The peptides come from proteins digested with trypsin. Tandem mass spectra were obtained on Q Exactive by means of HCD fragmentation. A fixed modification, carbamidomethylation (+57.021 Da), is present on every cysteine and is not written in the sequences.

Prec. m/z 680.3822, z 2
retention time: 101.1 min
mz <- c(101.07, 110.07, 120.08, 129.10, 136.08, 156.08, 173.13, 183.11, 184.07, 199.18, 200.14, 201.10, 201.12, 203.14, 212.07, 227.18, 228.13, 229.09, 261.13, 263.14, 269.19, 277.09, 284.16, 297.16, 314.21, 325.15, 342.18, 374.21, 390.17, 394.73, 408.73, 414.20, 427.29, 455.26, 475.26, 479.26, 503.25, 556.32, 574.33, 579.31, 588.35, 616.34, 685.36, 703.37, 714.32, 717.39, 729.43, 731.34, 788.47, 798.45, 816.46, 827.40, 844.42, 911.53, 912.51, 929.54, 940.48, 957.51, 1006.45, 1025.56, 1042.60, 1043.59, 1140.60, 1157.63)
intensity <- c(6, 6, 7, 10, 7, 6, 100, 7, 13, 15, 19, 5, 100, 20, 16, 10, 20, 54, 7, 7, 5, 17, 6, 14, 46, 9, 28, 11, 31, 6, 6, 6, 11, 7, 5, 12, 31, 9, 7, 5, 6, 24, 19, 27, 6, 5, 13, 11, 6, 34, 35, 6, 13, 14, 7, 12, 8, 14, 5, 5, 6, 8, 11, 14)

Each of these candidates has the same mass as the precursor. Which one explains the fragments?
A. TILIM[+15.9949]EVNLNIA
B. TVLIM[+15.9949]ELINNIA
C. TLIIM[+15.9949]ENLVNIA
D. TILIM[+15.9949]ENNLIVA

It is B, TVLIM[+15.9949]ELINNIA. Matching b and y ions: 6 for A, 10 for B, 5 for C and 2 for D.

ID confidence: very strong
Fragment assignments: 203.14 [y2]; 201.12 [b2]; 314.21 [b3]; 427.29 [b4]; 574.33 [b5]; 703.37 [b6]; 816.46 [b7]; 929.54 [b8]; 1043.59 [b9]; 1157.63 [b10]; 414.20 [y4-NH3]; 183.11 [b2-H2O]; 556.32 [b5-H2O]; 685.36 [b6-H2O]; 798.45 [b7-H2O]; 911.53 [b8-H2O]; 1140.60 [b10-NH3]; 173.13 [a2]; 199.18 [int. LI-CO]; 200.14 [int. IN-CO]; 201.10 [int. NN-CO]; 227.18 [int. LI]; 228.13 [int. IN]; 229.09 [int. NN]; 261.13 [int. IM[+15.9949]]; 277.09 [int. M[+15.9949]E]; 342.18 [int. INN]; 374.21 [int. LIM[+15.9949]]; 390.17 [int. IM[+15.9949]E]; 455.26 [int. LINN]; 503.25 [int. LIM[+15.9949]E]